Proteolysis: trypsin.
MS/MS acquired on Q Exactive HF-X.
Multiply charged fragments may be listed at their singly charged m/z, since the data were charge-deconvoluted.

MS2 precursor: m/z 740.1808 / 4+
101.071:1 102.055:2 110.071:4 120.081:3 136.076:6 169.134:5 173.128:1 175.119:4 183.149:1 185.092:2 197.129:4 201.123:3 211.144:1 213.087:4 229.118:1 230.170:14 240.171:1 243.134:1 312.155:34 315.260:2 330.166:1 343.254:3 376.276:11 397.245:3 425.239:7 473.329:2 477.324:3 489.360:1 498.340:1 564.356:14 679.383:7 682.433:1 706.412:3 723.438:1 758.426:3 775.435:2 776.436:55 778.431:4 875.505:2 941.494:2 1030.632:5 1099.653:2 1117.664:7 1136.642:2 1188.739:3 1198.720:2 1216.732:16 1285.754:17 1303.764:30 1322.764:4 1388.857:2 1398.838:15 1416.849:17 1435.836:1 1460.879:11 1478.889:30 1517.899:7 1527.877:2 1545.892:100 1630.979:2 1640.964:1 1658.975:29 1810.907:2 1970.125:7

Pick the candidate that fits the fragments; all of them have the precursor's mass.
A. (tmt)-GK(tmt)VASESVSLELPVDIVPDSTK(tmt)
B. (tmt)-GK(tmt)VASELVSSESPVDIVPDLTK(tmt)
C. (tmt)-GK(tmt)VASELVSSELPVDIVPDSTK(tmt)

Answer: A ((tmt)-GK(tmt)VASESVSLELPVDIVPDSTK(tmt)). The b and y ions that match come to 14 for A, 5 for B and 11 for C.

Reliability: very strong, 99%
Fragment assignments: 102.055: immonium E | 169.134: internal PV-CO | 173.128: internal SL-CO | 183.149: internal LP-CO | 185.092: internal PD-CO | 197.129: internal PV | 201.123: internal SL | 211.144: internal LP | 213.087: internal PD | 229.118: internal DI | 230.170: whole tag | 243.134: internal LE | 312.155: internal PVD | 330.166: internal SLE | 376.276: y1 | 425.239: internal LPVD | 477.324: y2 | 564.356: y3 | 679.383: y4 | 758.426: y5-H2O | 776.436: y5 | 875.505: y6 | 1030.632: b6 | 1099.653: b7-H2O | 1117.664: b7 | 1188.739: a8 | 1198.720: b8-H2O | 1216.732: b8 | 1285.754: b9-H2O | 1303.764: b9 | 1388.857: a10 | 1398.838: b10-H2O | 1416.849: b10 | 1517.899: a11 | 1527.877: b11-H2O | 1545.892: b11 | 1630.979: a12 | 1640.964: b12-H2O | 1658.975: b12 | 1970.125: b15